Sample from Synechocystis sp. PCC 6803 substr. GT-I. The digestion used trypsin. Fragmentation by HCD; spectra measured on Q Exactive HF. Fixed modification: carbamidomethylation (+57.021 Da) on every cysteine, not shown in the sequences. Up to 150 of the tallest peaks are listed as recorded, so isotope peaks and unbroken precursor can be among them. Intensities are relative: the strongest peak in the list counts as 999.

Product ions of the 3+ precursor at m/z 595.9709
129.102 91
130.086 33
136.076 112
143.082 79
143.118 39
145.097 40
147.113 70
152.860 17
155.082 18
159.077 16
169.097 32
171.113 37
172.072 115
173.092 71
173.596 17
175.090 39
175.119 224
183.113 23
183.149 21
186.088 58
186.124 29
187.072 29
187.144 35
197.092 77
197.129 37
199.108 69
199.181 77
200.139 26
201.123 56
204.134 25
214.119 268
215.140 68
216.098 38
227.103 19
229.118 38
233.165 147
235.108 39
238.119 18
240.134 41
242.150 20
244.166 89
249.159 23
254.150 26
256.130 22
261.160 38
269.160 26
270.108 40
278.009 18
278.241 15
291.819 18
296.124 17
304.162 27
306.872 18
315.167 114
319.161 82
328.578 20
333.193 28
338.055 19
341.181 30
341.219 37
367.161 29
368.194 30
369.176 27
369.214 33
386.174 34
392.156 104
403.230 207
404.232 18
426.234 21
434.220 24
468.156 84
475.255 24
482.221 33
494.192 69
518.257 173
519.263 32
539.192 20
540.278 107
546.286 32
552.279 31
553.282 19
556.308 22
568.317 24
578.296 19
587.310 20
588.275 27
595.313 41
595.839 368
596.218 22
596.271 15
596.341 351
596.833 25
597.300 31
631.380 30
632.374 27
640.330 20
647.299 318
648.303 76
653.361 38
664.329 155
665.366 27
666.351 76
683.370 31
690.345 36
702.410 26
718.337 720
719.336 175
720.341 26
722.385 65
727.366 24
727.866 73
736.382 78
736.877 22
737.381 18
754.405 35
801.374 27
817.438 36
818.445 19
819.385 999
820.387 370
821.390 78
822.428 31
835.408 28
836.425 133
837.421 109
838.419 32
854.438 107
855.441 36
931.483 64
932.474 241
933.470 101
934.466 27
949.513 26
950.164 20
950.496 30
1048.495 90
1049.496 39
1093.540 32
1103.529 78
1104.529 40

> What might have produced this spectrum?
VNTPTGIGNITAEDVER (0.99)

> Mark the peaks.
int GI-CO at 143.118; int TA-CO at 145.097; int TA-H2O at 155.082; int TG at 159.077; int GI at 171.113; int GN at 172.072; int TA at 173.092; y1 at 175.119; a2 at 186.124; int IT-CO at 187.144; b2-NH3 at 197.092; int IT-H2O at 197.129; int TP at 199.108; int VE-CO at 201.123; b2 at 214.119; int IT at 215.140; int NT at 216.098; int VE at 229.118; int PTG-H2O at 238.119; int PTG at 256.130; y2 at 304.162; b3 at 315.167; int PTGI at 369.214; y3 at 403.230; y3 iso1 at 404.232; int PTGIG at 426.234; y4 at 518.257; y4 iso1 at 519.263; int PTGIGN at 540.278; y5 at 647.299; y5 iso1 at 648.303; b7-H2O at 665.366; b7-NH3 at 666.351; b7 at 683.370; y6 at 718.337; y6 iso1 at 719.336; y6 iso2 at 720.341; b8-H2O at 722.385; y14-H2O^2 at 727.366; y14-NH3^2 at 727.866; y14^2 at 736.382; y14^2 iso1 at 736.877; y14^2 iso2 at 737.381; y7-H2O at 801.374; y7 at 819.385; y7 iso1 at 820.387; y7 iso2 at 821.390; y16-NH3^2 at 835.408; b9-H2O at 836.425; b9-H2O iso1 at 837.421; b9-H2O iso2 at 838.419; b9 at 854.438; b9 iso1 at 855.441; y8 at 932.474; y8 iso1 at 933.470; y8 iso2 at 934.466; b10-H2O at 949.513; y10 at 1103.529; y10 iso1 at 1104.529